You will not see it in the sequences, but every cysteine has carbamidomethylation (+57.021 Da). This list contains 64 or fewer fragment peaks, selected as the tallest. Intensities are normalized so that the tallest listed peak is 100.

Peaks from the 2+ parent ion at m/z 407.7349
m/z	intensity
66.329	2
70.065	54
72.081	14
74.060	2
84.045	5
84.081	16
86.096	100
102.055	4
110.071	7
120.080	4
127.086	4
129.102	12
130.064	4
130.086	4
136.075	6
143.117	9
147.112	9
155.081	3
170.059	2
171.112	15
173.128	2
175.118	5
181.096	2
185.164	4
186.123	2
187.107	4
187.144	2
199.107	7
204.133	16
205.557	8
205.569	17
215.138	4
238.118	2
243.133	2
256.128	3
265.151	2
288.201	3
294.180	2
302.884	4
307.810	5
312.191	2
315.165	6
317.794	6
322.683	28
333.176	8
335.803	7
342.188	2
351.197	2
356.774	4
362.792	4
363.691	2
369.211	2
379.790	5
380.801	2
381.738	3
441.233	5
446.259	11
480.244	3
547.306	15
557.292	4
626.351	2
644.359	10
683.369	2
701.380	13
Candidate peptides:
1) LGPLTEGK - probable
2) LGPTLEGK - outside chance
Two adjacent residues could be the other way round.
PTMs: none
Elemental formula: C36H63N9O12
Calculated monoisotopic mass: 813.4596 Da
Mass error: -5.4 ppm
Backbone bonds with an ion: 6 of 7
Source protein: Laminin subunit alpha-1 (Lama1, P19137)
Position in protein: 2615-2622
Protein's organism: Mus musculus
Measured neutral mass: 813.455 Da
Annotated peaks (best match): 86.096 = imm. L/I; 70.065 = imm. P; 322.683 = y6²⁺; 84.081 = imm. K-NH3; 204.133 = y2; 171.112 = b2; 547.306 = y5; 701.380 = y7; 129.102 = y1-H2O; 644.359 = y6; 143.117 = a2; 147.112 = y1; 333.176 = y3; 315.165 = y3-H2O; 441.233 = internal PLTE; 84.045 = imm. E-H2O; 127.086 = internal GP-CO; 187.107 = y2-NH3; 102.055 = imm. E; 130.086 = y1-NH3; 215.138 = internal LT; 155.081 = internal GP; 294.180 = internal PLT-H2O; 683.369 = y7-H2O; 186.123 = y2-H2O; 626.351 = y6-H2O; 74.060 = imm. T; 342.188 = y7-H2O²⁺; 265.151 = y5-H2O²⁺; 312.191 = internal PLT; 187.144 = internal LT-CO; 351.197 = y7²⁺; 369.211 = internal GPLT

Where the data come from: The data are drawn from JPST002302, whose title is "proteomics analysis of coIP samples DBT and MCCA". Sampled organism(s): Mus musculus. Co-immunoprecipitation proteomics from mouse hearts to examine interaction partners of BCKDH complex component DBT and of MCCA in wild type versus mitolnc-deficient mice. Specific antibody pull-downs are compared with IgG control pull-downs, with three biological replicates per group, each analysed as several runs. Sample details: genotype: wild type; treatment: anti-DBT antibody pull-down. The proteins were cleaved with trypsin. The mass spectrometer used was Q Exactive, with HCD as the fragmentation method.